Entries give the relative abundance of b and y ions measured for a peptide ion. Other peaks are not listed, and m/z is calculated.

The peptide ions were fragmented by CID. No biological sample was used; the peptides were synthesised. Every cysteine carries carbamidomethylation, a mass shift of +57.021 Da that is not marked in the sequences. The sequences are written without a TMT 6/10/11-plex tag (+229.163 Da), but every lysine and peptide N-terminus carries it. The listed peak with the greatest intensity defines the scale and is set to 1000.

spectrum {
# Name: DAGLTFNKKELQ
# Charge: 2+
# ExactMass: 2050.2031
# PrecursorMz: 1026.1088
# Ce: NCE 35
# Ion m/z  Abundance  Ion
345.197  90  b1
416.234  30  b2
473.256  70  b3
586.340  70  b4
609.385  20  y6++
653.382  10  b8++
682.919  30  y7++
687.387  60  b5
733.443  50  y8++
746.461  80  y4
789.985  40  y9++
818.495  100  y10++
832.011  210  b9++
834.456  40  b6
854.014  730  y11++
896.532  1000  b10++
948.499  210  b7
953.074  590  b11++
1103.719  70  y5
1217.762  100  y6
1305.757  60  b8
1364.830  100  y7
1465.878  100  y8
1578.962  20  y9
1635.983  60  y10
1707.021  80  y11
}

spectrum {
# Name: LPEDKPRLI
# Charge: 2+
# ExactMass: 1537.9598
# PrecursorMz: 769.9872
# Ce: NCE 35
# Ion m/z  Abundance  Ion
343.254  310  b1
401.287  30  y3
428.303  150  y5++
485.816  30  y6++
498.340  90  y4
569.350  100  b3
598.864  250  y8++
647.898  120  b7++
684.377  930  b4
704.440  120  b8++
855.598  1000  y5
970.625  140  y6
1041.635  70  b5
1099.667  10  y7
1196.720  760  y8
}

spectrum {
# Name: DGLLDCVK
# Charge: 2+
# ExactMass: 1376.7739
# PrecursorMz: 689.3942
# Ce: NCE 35
# Ion m/z  Abundance  Ion
345.197  190  b1
375.704  10  y4++
376.276  220  y1
402.219  100  b2
475.344  70  y2
488.789  20  y6++
515.303  250  b3
628.387  180  b4
635.375  1000  y3
743.414  940  b5
750.402  250  y4
863.486  220  y5
903.444  100  b6
976.570  50  y6
1002.513  110  b7
1033.591  310  y7
}

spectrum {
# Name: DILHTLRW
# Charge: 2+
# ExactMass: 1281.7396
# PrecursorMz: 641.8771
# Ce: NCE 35
# Ion m/z  Abundance  Ion
345.197  370  b1
354.716  90  b4++
361.198  30  y2
405.240  200  b5++
458.281  220  b2
461.782  50  b6++
469.782  20  y7++
474.282  110  y3
539.832  1000  b7++
571.365  290  b3
575.330  110  y4
708.424  160  b4
712.389  200  y5
809.472  80  b5
825.473  210  y6
922.556  70  b6
938.557  360  y7
}

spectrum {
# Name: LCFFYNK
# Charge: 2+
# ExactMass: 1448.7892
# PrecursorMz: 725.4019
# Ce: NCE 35
# Ion m/z  Abundance  Ion
343.254  400  b1
376.276  270  y1
474.263  20  y5++
490.319  360  y2
503.285  440  b2
650.353  320  b3
653.382  540  y3
797.422  370  b4
800.450  550  y4
947.519  550  y5
960.485  290  b5
1074.528  260  b6
1107.549  1000  y6
}

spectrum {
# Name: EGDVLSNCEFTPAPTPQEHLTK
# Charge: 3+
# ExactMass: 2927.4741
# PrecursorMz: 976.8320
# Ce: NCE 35
# Ion m/z  Abundance  Ion
359.213  40  b1
376.276  150  y1
416.234  20  b2
428.758  50  y5++
477.323  150  y2
531.261  190  b3
541.314  280  y7++
590.407  70  y3
591.838  30  y8++
630.330  160  b4
640.364  290  y9++
675.883  100  y10++
724.409  470  y11++
727.466  210  y4
743.414  240  b5
774.933  120  y12++
830.446  90  b6
848.467  130  y13++
856.509  60  y5
912.988  550  y14++
944.489  1000  b7
984.568  30  y6
993.004  20  y15++
1050.025  60  y16++
1081.620  180  y7
1093.541  20  y17++
1104.519  40  b8
1150.083  40  y18++
1170.044  50  b19++
1182.668  70  y8
1199.617  200  y19++
1226.586  40  b20++
1233.562  150  b9
1257.131  70  y20++
1277.110  100  b21++
1279.721  250  y9
1285.642  60  y21++
1350.758  140  y10
1380.630  60  b10
1447.811  230  y11
1481.678  300  b11
1548.858  40  y12
1578.731  40  b12
1649.768  120  b13
1847.868  10  b15
}

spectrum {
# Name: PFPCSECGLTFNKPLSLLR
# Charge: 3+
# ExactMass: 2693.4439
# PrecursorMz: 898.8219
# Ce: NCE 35
# Ion m/z  Abundance  Ion
288.203  20  y2
301.205  10  y5++
349.732  10  y6++
401.287  30  y3
474.291  330  b2
488.319  50  y4
528.361  60  y7++
571.344  30  b3
585.382  70  y8++
601.403  30  y5
658.916  60  y9++
698.456  380  y6
709.440  210  y10++
731.375  90  b4
765.982  70  y11++
794.493  130  y12++
818.407  70  b5
874.508  320  y13++
939.029  60  y14++
947.449  140  b6
982.545  90  y15++
999.005  480  b13++
1047.531  40  b14++
1055.714  110  y7
1062.561  70  y16++
1104.073  110  b15++
1107.480  60  b7
1111.087  1000  y17++
1147.589  90  b16++
1164.502  110  b8
1169.757  130  y8
1184.621  140  y18++
1204.131  180  b17++
1260.673  470  b18++
1277.586  60  b9
1316.825  110  y9
1378.633  30  b10
1417.873  80  y10
1525.702  40  b11
1530.957  20  y11
1587.978  20  y12
1639.745  60  b12
1748.009  20  y13
}

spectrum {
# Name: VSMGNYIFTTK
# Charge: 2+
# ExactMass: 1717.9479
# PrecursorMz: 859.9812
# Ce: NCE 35
# Ion m/z  Abundance  Ion
329.239  170  b1
376.276  320  y1
416.271  180  b2
477.323  200  y2
501.297  30  y6++
547.311  130  b3
578.371  340  y3
586.829  40  y8++
604.333  110  b4
652.350  20  y9++
695.866  30  y10++
718.376  340  b5
725.440  740  y4
838.524  1000  y5
881.439  440  b6
994.523  490  b7
1001.587  230  y6
1115.630  140  y7
1141.591  330  b8
1172.651  380  y8
1242.639  150  b9
1303.692  130  y9
1343.687  80  b10
1390.724  550  y10
}